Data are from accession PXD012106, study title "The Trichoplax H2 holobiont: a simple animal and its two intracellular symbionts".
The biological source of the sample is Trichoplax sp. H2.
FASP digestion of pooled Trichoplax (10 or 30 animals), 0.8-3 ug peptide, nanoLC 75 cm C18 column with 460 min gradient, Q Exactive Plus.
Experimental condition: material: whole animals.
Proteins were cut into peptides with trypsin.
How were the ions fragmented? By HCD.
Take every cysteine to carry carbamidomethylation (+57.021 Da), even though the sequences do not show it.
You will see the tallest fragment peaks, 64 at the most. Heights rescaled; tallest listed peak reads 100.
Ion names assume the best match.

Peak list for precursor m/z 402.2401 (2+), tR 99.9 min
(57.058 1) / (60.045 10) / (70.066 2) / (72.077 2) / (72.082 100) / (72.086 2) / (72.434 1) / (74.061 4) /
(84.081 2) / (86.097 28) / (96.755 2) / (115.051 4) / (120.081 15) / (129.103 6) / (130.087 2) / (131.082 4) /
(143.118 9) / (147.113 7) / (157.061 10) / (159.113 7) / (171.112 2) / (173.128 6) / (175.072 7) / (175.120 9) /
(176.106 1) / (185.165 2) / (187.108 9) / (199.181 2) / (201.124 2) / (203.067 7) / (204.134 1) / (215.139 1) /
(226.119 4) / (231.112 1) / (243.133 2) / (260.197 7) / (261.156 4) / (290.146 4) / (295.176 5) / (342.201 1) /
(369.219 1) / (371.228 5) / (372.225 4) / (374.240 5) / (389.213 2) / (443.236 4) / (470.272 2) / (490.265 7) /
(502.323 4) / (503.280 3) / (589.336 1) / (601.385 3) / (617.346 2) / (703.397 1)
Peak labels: 147.113 = y1, 204.134 = y2, 261.156 = y3, 374.240 = y4, 503.280 = y5, 703.397 = y7, 187.108 = b2, 129.103 = y1-18, 130.087 = y1-17, 159.113 = a2, 115.051 = int GG, 143.118 = int LG-28, 171.112 = int LG, 173.128 = int SL-28, 201.124 = int SL, 215.139 = int LE-28, 243.133 = int LE, 60.045 = S immonium, 72.082 = V immonium, 84.081 = K-17 immonium, 86.097 = L/I immonium
Suggested sequence: VSLELGGK selected as M+1, probability 0.85
Elemental formula: C35H63N9O12 | Calculated mass: 801.4596 Da | Share of listed intensity explained: 63% | Cleavages seen: 7 of 7 | Observed mass: 802.466 Da (M+1 peak)